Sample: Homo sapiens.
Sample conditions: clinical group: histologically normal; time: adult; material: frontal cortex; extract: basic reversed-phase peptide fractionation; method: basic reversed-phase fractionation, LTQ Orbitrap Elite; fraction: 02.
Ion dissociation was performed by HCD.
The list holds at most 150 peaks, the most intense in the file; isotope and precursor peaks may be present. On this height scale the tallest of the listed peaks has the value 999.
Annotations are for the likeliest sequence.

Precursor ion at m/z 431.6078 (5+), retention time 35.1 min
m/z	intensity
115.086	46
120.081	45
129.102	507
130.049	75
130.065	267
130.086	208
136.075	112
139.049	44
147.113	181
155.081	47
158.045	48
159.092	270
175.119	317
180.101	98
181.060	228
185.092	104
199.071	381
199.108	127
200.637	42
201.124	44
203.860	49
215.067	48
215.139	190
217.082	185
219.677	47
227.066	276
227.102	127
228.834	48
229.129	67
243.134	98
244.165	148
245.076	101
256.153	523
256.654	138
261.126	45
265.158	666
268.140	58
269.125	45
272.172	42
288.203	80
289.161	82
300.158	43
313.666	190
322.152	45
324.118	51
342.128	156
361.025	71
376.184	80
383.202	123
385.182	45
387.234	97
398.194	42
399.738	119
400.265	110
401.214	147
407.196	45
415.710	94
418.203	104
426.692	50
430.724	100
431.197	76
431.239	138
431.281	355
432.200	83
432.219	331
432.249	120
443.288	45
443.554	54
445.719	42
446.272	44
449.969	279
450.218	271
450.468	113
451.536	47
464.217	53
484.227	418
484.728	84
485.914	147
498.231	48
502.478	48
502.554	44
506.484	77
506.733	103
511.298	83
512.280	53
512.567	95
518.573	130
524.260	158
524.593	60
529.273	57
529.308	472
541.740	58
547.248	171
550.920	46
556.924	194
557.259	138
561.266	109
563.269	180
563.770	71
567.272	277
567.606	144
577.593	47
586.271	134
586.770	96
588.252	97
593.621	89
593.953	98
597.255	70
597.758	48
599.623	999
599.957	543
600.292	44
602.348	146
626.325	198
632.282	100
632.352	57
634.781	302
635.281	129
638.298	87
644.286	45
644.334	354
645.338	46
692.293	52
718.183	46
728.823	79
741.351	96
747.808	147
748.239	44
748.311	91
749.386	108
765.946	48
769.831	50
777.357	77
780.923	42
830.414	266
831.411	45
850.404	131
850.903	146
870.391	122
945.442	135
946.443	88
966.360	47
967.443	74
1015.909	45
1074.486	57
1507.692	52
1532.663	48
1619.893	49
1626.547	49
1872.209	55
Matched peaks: y1-H2O+ (129.102) | y1-NH3+ (130.086) | y1+ (147.113) | imm(W) (159.092) | int(PE-CO) (199.108) | y3++ (200.637) | a2+ (215.139) | int(ED-CO) (217.082) | int(ED-H2O) (227.066) | int(PE) (227.102) | b2+ (243.134) | y2+ (244.165) | int(ED) (245.076) | y4-H2O++ (256.153) | y4-H2O++ isotope (256.654) | y4++ (265.158) | y5-H2O++ (313.666) | int(EDP-H2O) (324.118) | int(EDP) (342.128) | int(ERP) (383.202) | y3+ (400.265) | y6-NH3++ (407.196) | y6++ (415.710) | y7-H2O++ (464.217) | y11+++ (485.914) | int(PEDR) (498.231) | y4-H2O+ (511.298) | y4-NH3+ (512.280) | y12+++ (524.260) | y12+++ isotope (524.593) | int(EDRK) (529.273) | y4+ (529.308) | y13+++ (567.272) | y13+++ isotope (567.606) | y9++ (586.271) | y9++ isotope (586.770) | y14+++ (599.623) | y14+++ isotope (599.957) | y14+++ 2nd isotope (600.292) | y5-H2O+ (626.325) | y5+ (644.334) | y5+ isotope (645.338) | y6+ (830.414) | y6+ isotope (831.411) | y13++ (850.404) | y13++ isotope (850.903) | y7+ (945.442) | y7+ isotope (946.443) | y8+ (1074.486)
Leading candidate: IEDPEDRKPEDWDERPK (high, 99%)
Formula: C92H140N26O34
Calculated mass: 2153.0025 Da
Error: +0.0 ppm
Matched intensity: 48%
Taxon: Homo sapiens
Precursor neutral mass: 2153.003 Da
Stretches of unproven order: I1-E2, R7-K8